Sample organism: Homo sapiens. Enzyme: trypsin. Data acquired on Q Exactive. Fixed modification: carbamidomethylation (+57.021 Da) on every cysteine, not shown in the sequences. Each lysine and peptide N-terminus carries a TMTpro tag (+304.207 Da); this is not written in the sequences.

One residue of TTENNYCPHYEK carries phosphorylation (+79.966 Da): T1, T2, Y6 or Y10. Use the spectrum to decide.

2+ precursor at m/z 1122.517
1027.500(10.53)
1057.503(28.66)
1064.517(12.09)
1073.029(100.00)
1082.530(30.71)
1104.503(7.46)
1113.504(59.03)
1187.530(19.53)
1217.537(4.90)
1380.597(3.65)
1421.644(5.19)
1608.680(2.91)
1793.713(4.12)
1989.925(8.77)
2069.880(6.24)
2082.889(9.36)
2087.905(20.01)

Putting the modification on Y10 matches b6 at 1027.500, y5 at 1057.503 and b7 at 1187.530; putting it on Y6 does not. b6 at 1027.500, y5 at 1057.503 and b7 at 1187.530 can be explained by Y10 but not by T2. The signal assigned to b6 at 1027.500, y5 at 1057.503 and b7 at 1187.530 is compatible with Y10 and not with T1. Localized to Y10: TTENNYCPHY[+79.9663]EK.

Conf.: 0.99
Labelled peaks:
mz,ion
1027.500,b6
1057.503,y5
1113.504,p-18^2+
1187.530,b7
1217.537,y6
1380.597,y7
1421.644,b9
1608.680,y9
1793.713,b11